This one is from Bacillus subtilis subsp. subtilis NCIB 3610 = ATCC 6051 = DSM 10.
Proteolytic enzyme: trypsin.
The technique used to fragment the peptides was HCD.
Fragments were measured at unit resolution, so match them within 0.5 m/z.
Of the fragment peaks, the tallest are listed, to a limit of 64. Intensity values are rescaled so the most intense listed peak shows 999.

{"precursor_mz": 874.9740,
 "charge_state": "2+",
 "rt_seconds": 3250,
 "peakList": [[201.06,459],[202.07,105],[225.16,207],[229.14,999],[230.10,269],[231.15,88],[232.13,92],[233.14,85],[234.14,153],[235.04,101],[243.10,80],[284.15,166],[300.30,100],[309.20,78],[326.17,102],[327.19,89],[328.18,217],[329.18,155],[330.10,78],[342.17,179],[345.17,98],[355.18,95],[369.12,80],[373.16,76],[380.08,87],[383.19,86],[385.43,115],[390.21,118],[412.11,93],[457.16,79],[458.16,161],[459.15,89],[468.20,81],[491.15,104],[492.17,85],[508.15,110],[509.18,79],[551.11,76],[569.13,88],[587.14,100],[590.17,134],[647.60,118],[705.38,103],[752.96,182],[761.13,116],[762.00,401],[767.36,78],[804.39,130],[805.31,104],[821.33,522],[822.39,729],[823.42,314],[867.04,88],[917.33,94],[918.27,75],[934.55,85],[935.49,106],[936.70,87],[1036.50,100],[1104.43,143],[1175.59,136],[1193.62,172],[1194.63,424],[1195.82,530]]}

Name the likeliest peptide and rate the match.
EVPMVGTTIPHEIIGR (very high)

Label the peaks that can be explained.
232.13 [y2+ +GR] | 345.17 [y3+ +I] | 458.16 [y4+ +I] | 587.14 [y5+ +E] | 821.33 [y7+ +PH] | 934.55 [y8+ +I] | 1193.62 [y11+ +GTT] | 761.13 [y14++ +PMV] | 229.14 [b2+ +EV] | 326.17 [b3+ +P] | 457.16 [b4+ +M] | 328.18 [y3-NH3+] | 804.39 [y7-NH3+] | 1175.59 [y11-H2O+] | 309.20 [b3-NH3+] | 201.06 [a2+]

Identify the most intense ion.
m/z: 229.14 | Ion: b2+ | Description: the first 2 residues (EV), charge 1+